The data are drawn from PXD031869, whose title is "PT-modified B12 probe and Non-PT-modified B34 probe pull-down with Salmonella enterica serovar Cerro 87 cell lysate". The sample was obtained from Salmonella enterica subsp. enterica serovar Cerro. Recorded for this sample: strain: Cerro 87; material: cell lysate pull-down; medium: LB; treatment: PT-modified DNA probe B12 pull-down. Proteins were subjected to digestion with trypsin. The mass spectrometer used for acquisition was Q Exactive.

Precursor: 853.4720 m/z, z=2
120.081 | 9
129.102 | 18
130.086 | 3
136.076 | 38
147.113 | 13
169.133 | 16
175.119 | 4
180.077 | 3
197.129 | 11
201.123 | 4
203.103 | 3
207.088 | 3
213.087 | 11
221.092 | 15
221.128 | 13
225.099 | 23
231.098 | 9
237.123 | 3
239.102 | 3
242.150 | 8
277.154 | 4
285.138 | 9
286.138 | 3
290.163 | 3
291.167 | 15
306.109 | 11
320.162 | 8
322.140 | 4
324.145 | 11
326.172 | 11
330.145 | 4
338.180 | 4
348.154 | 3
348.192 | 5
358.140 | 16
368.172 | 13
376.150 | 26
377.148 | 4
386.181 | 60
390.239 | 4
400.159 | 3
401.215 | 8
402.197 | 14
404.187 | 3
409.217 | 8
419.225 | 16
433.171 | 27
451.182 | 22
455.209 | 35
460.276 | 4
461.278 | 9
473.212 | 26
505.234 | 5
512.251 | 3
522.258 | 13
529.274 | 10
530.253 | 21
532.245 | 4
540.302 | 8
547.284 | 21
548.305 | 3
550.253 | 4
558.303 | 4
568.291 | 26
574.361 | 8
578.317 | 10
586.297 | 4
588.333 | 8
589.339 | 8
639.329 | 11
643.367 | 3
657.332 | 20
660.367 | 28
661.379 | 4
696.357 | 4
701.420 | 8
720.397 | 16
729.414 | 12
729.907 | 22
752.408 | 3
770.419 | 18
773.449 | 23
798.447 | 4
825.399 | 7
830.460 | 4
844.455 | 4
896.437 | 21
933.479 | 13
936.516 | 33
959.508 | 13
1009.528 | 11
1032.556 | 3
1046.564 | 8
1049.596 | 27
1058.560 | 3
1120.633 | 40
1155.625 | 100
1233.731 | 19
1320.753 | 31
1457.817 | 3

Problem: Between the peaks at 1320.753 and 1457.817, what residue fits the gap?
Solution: The gap is 137.064, which matches histidine (H), residue mass 137.059.

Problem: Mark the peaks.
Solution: 386.181 -> b3; 1120.633 -> y10; 136.076 -> imm Y; 455.209 -> b4-H2O; 936.516 -> y8; 1320.753 -> y12; 660.367 -> y6; 1049.596 -> y9; 568.291 -> b5-H2O; 473.212 -> b4; 773.449 -> y7; 225.099 -> int. HS; 547.284 -> y5; 530.253 -> y5-NH3; 657.332 -> b6; 1233.731 -> y11; 770.419 -> b7; 129.102 -> y1-H2O; 720.397 -> y13-H2O^2; 419.225 -> y4; 291.167 -> y3; 402.197 -> y4-NH3; 933.479 -> b8; 221.128 -> a2; 147.113 -> y1; 368.172 -> b3-H2O; 729.414 -> y13^2; 639.329 -> b6-H2O; 529.274 -> y5-H2O; 461.278 -> int. LALY; 120.081 -> imm F; 1046.564 -> b9; 409.217 -> int. HSLA; 242.150 -> int. IQ; 401.215 -> y4-H2O; 348.192 -> int. ALY; 390.239 -> int. LYI; 201.123 -> int. SL; 558.303 -> a5; 338.180 -> int. HSL; 586.297 -> b5; 277.154 -> int. LY; 844.455 -> precursor-H2O^2; 1032.556 -> y9-NH3; 752.408 -> b7-H2O; 130.086 -> y1-NH3; 207.088 -> int. HS-H2O; 1457.817 -> y13

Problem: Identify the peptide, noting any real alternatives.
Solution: {"TFHSLALYIIQQGSK": 0.90}
Probably co-isolated: ETYGVPVEEIQEAIK (2+, m/z 852.94): 231.098 -> b2; 451.182 -> b4; 460.276 -> y4; 550.253 -> b5; 588.333 -> y5; 701.420 -> y6; 830.460 -> y7; 959.508 -> y8; 1155.625 -> y10